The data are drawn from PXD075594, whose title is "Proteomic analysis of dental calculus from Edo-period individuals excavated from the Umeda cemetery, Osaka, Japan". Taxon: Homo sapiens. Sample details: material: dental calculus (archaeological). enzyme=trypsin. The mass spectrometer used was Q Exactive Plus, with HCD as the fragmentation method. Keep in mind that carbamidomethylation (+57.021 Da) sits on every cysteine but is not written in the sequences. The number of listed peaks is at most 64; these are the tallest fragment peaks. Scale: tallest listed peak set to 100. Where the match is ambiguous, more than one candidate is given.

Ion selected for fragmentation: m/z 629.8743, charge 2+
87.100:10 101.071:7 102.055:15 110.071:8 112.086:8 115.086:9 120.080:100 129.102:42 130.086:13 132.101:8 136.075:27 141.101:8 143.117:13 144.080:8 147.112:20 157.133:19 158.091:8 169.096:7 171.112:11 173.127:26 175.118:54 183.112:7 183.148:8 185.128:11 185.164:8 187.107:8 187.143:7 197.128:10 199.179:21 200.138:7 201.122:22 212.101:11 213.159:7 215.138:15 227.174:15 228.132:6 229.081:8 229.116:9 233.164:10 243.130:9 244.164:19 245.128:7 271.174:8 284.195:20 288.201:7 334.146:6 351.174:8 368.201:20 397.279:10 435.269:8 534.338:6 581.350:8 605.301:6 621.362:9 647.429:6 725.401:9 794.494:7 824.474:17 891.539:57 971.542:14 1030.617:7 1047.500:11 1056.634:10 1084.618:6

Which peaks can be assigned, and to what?
y1 (175.118), y2 (288.201), y3 (435.269), y4 (534.338), y5 (647.429), y6 (794.494), y7 (891.539), y9(2+) (581.350), b2 (212.101), b3 (368.201), b6 (725.401), b7 (824.474), b8 (971.542), b9 (1084.618), y1-17 (158.091), y2-17 (271.174), y8-17 (1030.617), b3-17 (351.174), a9 (1056.634), precursor-17(2+) (621.362), internal LV-28 (185.164), internal LV (213.159), internal PF (245.128), R-17 immonium (112.086), F immonium (120.080)

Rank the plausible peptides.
{"[+26.0157]-ANRPFLVFIR": "fairly confident"}